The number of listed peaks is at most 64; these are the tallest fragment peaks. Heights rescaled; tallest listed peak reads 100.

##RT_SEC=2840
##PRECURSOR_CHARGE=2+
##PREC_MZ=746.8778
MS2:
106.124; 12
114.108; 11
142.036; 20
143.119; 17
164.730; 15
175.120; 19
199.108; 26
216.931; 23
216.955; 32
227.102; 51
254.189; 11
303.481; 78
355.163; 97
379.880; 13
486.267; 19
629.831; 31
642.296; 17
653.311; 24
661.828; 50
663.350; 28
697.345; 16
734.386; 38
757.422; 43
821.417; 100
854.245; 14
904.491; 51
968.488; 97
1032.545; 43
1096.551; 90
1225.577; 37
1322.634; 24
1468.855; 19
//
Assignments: y1 = 175.120 | y5 = 663.350 | y6 = 734.386 | y7 = 821.417 | y8 = 968.488 | y9 = 1096.551 | y10 = 1225.577 | y11 = 1322.634 | y11++ = 661.828 | y12++ = 697.345 | y4-CH4SO = 486.267 | y7-CH4SO = 757.422 | y8-CH4SO = 904.491 | y9-CH4SO = 1032.545 | y11-NH3++ = 653.311 | a2 = 143.119 | int. PE-CO = 199.108 | int. PE = 227.102 | int. PEQ = 355.163
Candidate sequences: {"VAPEQFSALM[+15.9949]EVR": "99%"}
Modifications: oxidation on M10; Molecular formula: C65H105N17O21S; Theoretical neutral mass: 1491.7392 Da; Explained intensity: 74%; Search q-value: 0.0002; Protein match: Hydroxymethylglutaryl-CoA synthase (Hmgs, Q7K4Q9); Location: 406-418; Measured neutral mass: 1491.741 Da; Residues whose order the peaks leave open: L9-V12

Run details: The sample comes from Drosophila melanogaster. The sample: material: cultured cells; medium: Schneider's Drosophila medium; time: 48 h. For digestion, trypsin was used. Instrument: Q Exactive HF; fragmentation: HCD.